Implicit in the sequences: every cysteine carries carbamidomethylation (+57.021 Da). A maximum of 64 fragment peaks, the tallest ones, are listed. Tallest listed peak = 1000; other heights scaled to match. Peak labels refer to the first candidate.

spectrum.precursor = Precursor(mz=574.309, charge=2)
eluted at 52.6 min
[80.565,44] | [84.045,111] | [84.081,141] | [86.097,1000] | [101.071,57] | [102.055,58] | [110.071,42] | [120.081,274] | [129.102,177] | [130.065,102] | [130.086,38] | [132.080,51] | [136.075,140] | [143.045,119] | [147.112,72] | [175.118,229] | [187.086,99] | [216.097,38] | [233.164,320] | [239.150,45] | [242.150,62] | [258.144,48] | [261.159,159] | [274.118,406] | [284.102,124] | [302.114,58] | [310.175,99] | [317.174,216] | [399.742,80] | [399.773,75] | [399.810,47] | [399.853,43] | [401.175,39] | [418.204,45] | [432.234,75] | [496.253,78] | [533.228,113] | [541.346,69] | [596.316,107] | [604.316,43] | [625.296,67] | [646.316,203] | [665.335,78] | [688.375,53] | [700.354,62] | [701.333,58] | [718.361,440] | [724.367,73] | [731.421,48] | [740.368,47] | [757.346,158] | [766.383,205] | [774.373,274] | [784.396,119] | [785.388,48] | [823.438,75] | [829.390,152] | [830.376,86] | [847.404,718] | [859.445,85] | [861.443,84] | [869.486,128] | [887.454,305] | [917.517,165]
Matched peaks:
- y1 +R, 175.12
- y3 +QD, 418.20
- y4 +D, 533.23
- y5 +I, 646.32
- y6 +Q, 774.37
- y7 +I, 887.45
- b2 +LF, 261.16
- y3-NH3, 401.18
- y6-NH3, 757.35
- a2, 233.16
- Q-NH3 immonium, 84.05
- L/I immonium, 86.10
- Q immonium, 101.07
- F immonium, 120.08
Hits: {"LFIQIDQDR": "99%"}
Calculated mass: 1146.6033 Da; Explained intensity: 37%; Bonds covered: 6 of 8; Taxon: Schistosoma mansoni
Another precursor seems to contribute: DWENTAWAR/2 at m/z 574.76, with b2 302.11, y3 432.23, y5 604.32, y6 718.36, y7 847.40

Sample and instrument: The sample was sourced from Schistosoma mansoni. Conditions of this sample: material: esophageal fragment of adult worm; time: adult, 45 days after mouse infection. Protease used: trypsin. What were the spectra measured on? Q Exactive HF.